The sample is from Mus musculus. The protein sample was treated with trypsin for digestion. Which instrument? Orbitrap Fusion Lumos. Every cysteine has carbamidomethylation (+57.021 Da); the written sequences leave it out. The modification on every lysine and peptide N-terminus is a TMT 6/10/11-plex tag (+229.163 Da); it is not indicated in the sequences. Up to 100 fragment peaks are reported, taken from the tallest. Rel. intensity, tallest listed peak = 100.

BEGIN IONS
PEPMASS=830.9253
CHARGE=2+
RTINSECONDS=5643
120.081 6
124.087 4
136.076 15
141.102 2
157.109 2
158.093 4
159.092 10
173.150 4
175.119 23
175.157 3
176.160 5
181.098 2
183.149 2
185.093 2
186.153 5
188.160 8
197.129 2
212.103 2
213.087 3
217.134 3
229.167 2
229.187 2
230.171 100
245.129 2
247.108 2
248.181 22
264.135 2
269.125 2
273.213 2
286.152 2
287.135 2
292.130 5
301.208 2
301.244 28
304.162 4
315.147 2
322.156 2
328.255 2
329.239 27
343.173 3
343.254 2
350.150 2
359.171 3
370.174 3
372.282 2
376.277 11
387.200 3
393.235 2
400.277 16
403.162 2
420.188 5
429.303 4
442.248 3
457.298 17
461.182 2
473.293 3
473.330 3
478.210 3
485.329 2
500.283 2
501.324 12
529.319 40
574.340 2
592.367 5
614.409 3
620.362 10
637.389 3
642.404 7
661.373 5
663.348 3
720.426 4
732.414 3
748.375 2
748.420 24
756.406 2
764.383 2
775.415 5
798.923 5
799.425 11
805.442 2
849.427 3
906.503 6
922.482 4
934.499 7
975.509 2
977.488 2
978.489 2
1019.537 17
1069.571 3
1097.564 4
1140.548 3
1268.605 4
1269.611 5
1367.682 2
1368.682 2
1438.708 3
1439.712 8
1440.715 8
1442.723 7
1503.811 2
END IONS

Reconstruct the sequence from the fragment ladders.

The precursor appears at m/z 830.9253 with charge 2+; its neutral mass is 1659.836 Da.

b series read N-terminus first; origin at a proton (1.007):
b1 329.239: +328.232 = V with the terminal +229.16
b2 457.298: +128.059 = Q
b3 620.362: +163.064 = Y
b4 748.420: +128.058 = Q
b5 934.499: +186.079 = W
b6 1097.564: +163.065 = Y
From the last b ion to the whole peptide (MH+ - H2O): 545.27 = residues not identified by this step

These steps get as far as VQYQWY[545.27], leaving the gaps open.

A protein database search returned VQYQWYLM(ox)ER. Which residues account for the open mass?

LM(ox)ER weighs 545.263, for the gap of 545.27.
Its calculated mass is 1659.828 Da, and the precursor gives 1659.836.

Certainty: 0.99
Peak annotations:
y1 +R	175.12
y2 +E	304.16
b1 +V	329.24
b2 +Q	457.30
b3 +Y	620.36
b4 +Q	748.42
b5 +W	934.50
b6 +Y	1097.56
y1-18	157.11
y1-17	158.09
y2-18	286.15
y2-17	287.14
y3-64	387.20
y4-64	500.28
y5-64	663.35
y6-64	849.43
y7-64	977.49
y8-64	1140.55
y9-64	1268.61
a1	301.24
a2	429.30
a3	592.37
a4	720.43
a5	906.50
a6	1069.57
precursor-64^2+	798.92
QYQ internal	420.19
YQW internal	478.21
imm. Y	136.08
imm. W	159.09
intact tag	230.17
y7-64 M+1	978.49
y9-64 M+1	1269.61